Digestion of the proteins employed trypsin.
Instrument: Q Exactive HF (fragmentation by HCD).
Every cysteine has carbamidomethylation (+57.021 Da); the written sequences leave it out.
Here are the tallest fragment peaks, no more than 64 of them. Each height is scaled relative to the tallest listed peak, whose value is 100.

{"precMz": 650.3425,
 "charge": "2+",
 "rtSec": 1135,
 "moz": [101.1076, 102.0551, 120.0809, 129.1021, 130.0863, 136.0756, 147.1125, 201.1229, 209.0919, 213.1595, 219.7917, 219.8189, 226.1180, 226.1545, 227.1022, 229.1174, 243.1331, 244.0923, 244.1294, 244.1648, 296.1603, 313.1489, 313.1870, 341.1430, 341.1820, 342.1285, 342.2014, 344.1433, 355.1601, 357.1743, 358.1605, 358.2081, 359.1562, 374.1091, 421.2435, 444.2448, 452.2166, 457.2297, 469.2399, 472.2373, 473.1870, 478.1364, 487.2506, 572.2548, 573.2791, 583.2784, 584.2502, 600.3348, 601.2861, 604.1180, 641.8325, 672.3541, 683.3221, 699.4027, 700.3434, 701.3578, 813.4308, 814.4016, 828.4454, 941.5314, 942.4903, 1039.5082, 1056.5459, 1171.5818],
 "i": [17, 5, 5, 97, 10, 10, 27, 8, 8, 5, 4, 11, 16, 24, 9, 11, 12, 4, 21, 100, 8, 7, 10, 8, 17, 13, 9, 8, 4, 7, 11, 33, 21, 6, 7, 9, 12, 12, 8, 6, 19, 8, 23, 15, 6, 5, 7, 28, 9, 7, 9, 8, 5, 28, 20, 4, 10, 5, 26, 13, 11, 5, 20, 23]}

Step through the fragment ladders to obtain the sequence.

Precursor at m/z 650.3425 and 2+, hence neutral mass 1298.670 Da.

Starting from water plus a proton (19.018), the y series reads from the C-terminus:
y1 147.1125: +128.0947 = K
y2 244.1648: +97.0523 = P
y3 358.2081: +114.0433 = N
y4 487.2506: +129.0425 = E
y5 600.3348: +113.0842 = L/I
y6 699.4027: +99.0679 = V
y7 828.4454: +129.0427 = E
y8 941.5314: +113.0860 = L/I
y9 1056.5459: +115.0145 = D
y10 1171.5818: +115.0359 = D
From the final y ion to the whole peptide (MH+): 128.10 = K

b ions read from the N-terminal end; the starting point is a proton (1.007):
b2 244.1294: +243.1221 = a gap that may be D + K, or R + S (this step gives no order)
b3 359.1562: +115.0268 = D
b4 472.2373: +113.0811 = L/I
b5 601.2861: +129.0488 = E
b6 700.3434: +99.0573 = V
b7 813.4308: +113.0874 = L/I

The peptide comes out as KDDLEVIENPK, calculated mass 1298.672 Da. The steps do not tell L from I, so the letters chosen there are not shown by the ladders.

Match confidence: almost certain
Peak assignments: a1+ = 101.1076, Imm-E = 102.0551, y1-H2O+ = 129.1021, y1-NH3+ = 130.0863, y1+ = 147.1125, internal DL-CO = 201.1229, internal VI = 213.1595, b2-H2O+ = 226.1180, y2-H2O+ = 226.1545, b2-NH3+ = 227.1022, internal DL = 229.1174, internal LE = 243.1331, internal EN = 244.0923, b2+ = 244.1294, y2+ = 244.1648, b3-H2O+ = 341.1430, y3-NH3+ = 341.1820, b3-NH3+ = 342.1285, internal LEV = 342.2014, internal DDL = 344.1433, internal IEN = 357.1743, internal DLE = 358.1605, y3+ = 358.2081, b3+ = 359.1562, a4+ = 444.2448, internal DLEV = 457.2297, y4-H2O+ = 469.2399, b4+ = 472.2373, internal DDLE = 473.1870, y4+ = 487.2506, b5-H2O+ = 583.2784, b5-NH3+ = 584.2502, y5+ = 600.3348, b5+ = 601.2861, parent-NH3++ = 641.8325, a6+ = 672.3541, b6-NH3+ = 683.3221, y6+ = 699.4027, b6+ = 700.3434, b7+ = 813.4308, y7+ = 828.4454, y8+ = 941.5314, y9+ = 1056.5459, y10+ = 1171.5818